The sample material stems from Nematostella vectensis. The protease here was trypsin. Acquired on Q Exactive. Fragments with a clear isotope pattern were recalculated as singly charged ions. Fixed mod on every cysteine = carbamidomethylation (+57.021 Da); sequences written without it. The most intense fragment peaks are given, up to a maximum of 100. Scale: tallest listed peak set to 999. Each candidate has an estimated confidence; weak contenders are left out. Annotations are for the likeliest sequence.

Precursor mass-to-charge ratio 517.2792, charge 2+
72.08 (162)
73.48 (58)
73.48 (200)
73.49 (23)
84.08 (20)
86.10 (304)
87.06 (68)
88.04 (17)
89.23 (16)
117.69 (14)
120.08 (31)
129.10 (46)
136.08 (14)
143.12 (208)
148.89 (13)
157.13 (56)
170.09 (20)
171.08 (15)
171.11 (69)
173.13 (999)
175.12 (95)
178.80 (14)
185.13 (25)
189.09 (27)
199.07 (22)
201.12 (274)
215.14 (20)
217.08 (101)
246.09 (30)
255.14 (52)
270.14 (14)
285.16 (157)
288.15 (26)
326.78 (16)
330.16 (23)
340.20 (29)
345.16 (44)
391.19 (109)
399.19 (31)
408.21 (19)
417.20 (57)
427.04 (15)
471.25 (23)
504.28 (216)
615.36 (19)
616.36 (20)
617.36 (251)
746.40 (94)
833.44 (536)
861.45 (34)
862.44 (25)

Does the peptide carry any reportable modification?
None to report.

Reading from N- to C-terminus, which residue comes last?
R, that is, arginine.

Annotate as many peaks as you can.
175.12: y(1)
391.19: y(3)
504.28: y(4)
617.36: y(5)
746.40: y(6)
833.44: y(7)
201.12: b(2)
288.15: b(3)
417.20: b(4)
408.21: y(7)-18^2
270.14: b(3)-18
399.19: b(4)-18
173.13: a(2)
189.09: int. SE-28
199.07: int. SE-18
217.08: int. SE
330.16: int. LSE
86.10: Imm-L/I

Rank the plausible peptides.
SLSEILSER (0.99)

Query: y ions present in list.
y1, y3, y4, y5, y6 and y7.